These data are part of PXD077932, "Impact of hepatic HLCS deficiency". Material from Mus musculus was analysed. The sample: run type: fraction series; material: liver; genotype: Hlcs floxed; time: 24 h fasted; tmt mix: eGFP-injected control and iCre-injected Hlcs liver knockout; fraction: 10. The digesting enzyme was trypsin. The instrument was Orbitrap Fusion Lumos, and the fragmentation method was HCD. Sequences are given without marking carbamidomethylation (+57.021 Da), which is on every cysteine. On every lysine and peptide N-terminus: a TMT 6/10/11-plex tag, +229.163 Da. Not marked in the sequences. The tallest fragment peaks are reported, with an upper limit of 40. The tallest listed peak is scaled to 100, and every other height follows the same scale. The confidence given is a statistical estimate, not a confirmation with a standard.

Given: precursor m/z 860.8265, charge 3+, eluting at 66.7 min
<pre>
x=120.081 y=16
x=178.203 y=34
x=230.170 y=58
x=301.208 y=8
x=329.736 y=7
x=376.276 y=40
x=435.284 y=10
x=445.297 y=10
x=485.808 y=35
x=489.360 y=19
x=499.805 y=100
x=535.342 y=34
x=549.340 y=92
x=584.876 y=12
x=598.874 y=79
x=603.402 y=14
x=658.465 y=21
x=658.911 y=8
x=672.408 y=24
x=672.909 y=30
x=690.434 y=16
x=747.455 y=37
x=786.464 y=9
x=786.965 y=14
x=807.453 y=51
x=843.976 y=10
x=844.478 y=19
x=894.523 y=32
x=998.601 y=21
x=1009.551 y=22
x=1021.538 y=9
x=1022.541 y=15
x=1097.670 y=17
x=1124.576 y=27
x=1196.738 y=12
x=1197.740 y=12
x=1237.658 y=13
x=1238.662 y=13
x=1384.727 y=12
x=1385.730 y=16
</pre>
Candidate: AKPNEVVFLDDFGSNLK
Probability correct: 99%
PTMs: only the fixed ones | Chemical formula: C110[13C]12H193N24[15N]3O33 | Precursor neutral mass: 2579.458 Da | Order taken from the database: P3-N4
Fragment assignments:
<pre>
x=120.081 y=16 imm(F)
x=178.203 y=34 none
x=230.170 y=58 intact tag
x=301.208 y=8 b1
x=329.736 y=7 b2++
x=376.276 y=40 y1
x=435.284 y=10 b4++
x=445.297 y=10 none
x=485.808 y=35 none
x=489.360 y=19 y2
x=499.805 y=100 b5++
x=535.342 y=34 none
x=549.340 y=92 b6++
x=584.876 y=12 none
x=598.874 y=79 b7++
x=603.402 y=14 y3
x=658.465 y=21 b2
x=658.911 y=8 none
x=672.408 y=24 b8++
x=672.909 y=30 b8++ isotope
x=690.434 y=16 y4
x=747.455 y=37 y5
x=786.464 y=9 b10++
x=786.965 y=14 b10++ isotope
x=807.453 y=51 none
x=843.976 y=10 b11++
x=844.478 y=19 b11++ isotope
x=894.523 y=32 y6
x=998.601 y=21 b5
x=1009.551 y=22 y7
x=1021.538 y=9 none
x=1022.541 y=15 none
x=1097.670 y=17 b6
x=1124.576 y=27 y8
x=1196.738 y=12 b7
x=1197.740 y=12 b7 isotope
x=1237.658 y=13 y9
x=1238.662 y=13 y9 isotope
x=1384.727 y=12 y10
x=1385.730 y=16 y10 isotope
</pre>